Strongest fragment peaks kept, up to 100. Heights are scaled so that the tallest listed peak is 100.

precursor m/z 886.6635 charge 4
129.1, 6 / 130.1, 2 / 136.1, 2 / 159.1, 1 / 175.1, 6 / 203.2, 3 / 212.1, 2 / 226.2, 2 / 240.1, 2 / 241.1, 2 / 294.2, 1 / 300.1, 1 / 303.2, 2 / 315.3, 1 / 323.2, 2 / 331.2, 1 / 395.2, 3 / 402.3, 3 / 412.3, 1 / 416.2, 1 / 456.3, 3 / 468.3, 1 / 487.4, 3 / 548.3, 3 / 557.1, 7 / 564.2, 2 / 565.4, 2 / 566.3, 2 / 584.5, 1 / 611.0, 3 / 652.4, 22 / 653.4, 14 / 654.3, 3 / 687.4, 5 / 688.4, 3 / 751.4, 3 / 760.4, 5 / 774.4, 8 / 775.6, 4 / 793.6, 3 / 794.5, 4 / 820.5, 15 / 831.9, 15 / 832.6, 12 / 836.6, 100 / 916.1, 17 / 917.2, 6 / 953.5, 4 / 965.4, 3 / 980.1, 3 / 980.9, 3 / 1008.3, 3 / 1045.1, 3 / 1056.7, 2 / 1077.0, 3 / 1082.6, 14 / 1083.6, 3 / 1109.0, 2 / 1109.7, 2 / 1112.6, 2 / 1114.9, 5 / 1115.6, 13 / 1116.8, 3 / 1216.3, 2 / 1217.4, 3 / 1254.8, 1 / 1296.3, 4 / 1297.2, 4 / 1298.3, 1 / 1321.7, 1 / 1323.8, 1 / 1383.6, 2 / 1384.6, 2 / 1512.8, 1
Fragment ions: 303.2 = y2, 487.4 = y4, 687.4 = y6, 774.4 = y7, 456.3 = y8++, 1112.6 = y10, 557.1 = y10++, 916.1 = y16++, 980.1 = y17++, 1296.3 = y22++, 1082.6 = y27+++, 203.2 = b2, 300.1 = b3, 953.5 = b8, 136.1 = imm. Y, 159.1 = imm. W, 688.4 = y6 iso1, 775.6 = y7 iso1
Rank 1: MAPPQNQWPNYEEKPHMHTDSNHSSIAIQR
Confidence: confident, 99%
Formula: C152H227N47O48S2 | Calculated monoisotopic mass: 3542.6208 Da | Error: +1.2 ppm | Explained intensity: 21% | Organism: Homo sapiens | Precursor neutral mass: 3542.625 Da

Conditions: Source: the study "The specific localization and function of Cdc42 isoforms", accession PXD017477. The analysed material came from Homo sapiens. Experimental condition: strain: HEK; material: cell lysate; extract: GFP-Trap immunoprecipitation, on-bead trypsin/LysC digest; time: 2 days after transfection. The peptides result from digestion with trypsin. Data were collected with HCD fragmentation on Orbitrap Fusion. Expect fragment mass errors of up to 0.5 m/z.